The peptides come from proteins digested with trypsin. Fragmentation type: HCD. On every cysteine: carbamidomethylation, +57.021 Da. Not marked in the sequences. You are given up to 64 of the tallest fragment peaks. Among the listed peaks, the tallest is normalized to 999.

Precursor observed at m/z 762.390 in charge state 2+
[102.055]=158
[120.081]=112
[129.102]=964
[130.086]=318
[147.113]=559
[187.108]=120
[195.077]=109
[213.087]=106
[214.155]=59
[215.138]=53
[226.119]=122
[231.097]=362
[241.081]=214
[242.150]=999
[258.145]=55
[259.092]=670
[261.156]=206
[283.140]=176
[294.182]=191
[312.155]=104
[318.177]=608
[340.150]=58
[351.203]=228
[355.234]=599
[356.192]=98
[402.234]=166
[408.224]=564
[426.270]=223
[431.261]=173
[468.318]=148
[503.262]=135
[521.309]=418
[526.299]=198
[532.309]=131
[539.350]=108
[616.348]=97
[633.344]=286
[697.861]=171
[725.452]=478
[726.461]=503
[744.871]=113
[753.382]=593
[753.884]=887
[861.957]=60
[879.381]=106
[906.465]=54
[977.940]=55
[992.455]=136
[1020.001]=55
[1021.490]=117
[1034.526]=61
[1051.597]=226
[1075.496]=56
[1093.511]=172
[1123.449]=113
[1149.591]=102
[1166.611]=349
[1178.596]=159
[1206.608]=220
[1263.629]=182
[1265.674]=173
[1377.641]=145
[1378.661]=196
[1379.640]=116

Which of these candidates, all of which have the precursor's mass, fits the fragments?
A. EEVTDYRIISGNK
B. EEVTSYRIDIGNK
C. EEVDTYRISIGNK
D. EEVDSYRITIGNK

Which one? D, EEVDSYRITIGNK.

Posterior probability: 0.99
Assigned peaks: [(147.113, "y1"), (261.156, "y2"), (318.177, "y3"), (431.261, "y4"), (532.309, "y5"), (1051.597, "y9"), (526.299, "y9(2+)"), (1166.611, "y10"), (1265.674, "y11"), (633.344, "y11(2+)"), (697.861, "y12(2+)"), (259.092, "b2"), (879.381, "b7"), (992.455, "b8"), (1093.511, "b9"), (1206.608, "b10"), (1263.629, "b11"), (1377.641, "b12"), (129.102, "y1-18"), (130.086, "y1-17"), (1149.591, "y10-17"), (241.081, "b2-18"), (340.150, "b3-18"), (1075.496, "b9-18"), (102.055, "a1"), (231.097, "a2"), (1178.596, "a10"), (753.382, "p-18(2+)"), (753.884, "p-17(2+)"), (215.138, "int. IT")]